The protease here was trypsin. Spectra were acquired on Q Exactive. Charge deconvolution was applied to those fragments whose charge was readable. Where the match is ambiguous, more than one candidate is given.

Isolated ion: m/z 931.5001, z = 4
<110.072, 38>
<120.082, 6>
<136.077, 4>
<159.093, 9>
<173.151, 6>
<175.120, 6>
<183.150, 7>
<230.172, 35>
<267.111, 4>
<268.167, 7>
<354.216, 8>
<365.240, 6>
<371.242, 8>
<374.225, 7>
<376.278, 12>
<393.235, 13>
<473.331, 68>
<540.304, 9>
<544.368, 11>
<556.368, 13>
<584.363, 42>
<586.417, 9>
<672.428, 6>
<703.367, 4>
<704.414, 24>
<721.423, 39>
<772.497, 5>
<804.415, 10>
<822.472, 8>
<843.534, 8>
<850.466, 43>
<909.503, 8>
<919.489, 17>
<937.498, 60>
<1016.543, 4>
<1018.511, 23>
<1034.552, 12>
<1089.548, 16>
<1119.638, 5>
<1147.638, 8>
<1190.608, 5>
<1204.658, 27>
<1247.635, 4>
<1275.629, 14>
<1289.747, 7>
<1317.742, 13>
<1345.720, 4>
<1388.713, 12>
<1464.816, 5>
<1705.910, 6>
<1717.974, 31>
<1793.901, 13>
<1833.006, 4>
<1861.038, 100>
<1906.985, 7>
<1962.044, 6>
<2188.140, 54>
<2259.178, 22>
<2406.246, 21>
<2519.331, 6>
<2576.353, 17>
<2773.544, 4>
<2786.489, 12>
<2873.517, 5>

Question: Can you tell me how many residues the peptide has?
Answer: 30 residues in total.

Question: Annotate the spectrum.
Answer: 110.072 = immonium H | 120.082 = immonium F | 136.077 = immonium Y | 175.120 = y1 | 230.172 = tag ion | 267.111 = int. HE | 268.167 = int. PLG | 354.216 = y3-NH3 | 371.242 = y3 | 374.225 = b2 | 556.368 = a4 | 584.363 = b4 | 704.414 = y6 | 721.423 = b5 | 822.472 = y12-NH3(2+) | 850.466 = b6 | 909.503 = a7 | 919.489 = b7-H2O | 937.498 = b7 | 1016.543 = b8-H2O | 1034.552 = b8 | 1119.638 = a9 | 1147.638 = b9 | 1190.608 = y10 | 1204.658 = b10 | 1289.747 = a11 | 1317.742 = b11 | 1464.816 = b12 | 1717.974 = y13 | 1833.006 = y14 | 1962.044 = y15 | 2188.140 = y17 | 2259.178 = y18 | 2406.246 = y19 | 2519.331 = y20 | 2576.353 = y21 | 2786.489 = y23 | 2873.517 = y24

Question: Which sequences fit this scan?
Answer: (+229.16)-GSPIHESPLGLFAPEEDGK(+229.16)ILEEDYGIPVR
Match confidence: 0.99

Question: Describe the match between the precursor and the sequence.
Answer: +2.8 ppm, based on a calculated m/z of 931.4975.

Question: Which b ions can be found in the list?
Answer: b2, b4, b5, b6, b7, b8, b9, b10, b11 and b12.

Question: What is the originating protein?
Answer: Serine protein kinase (prkA, Q0K3C7), residues 137 to 166.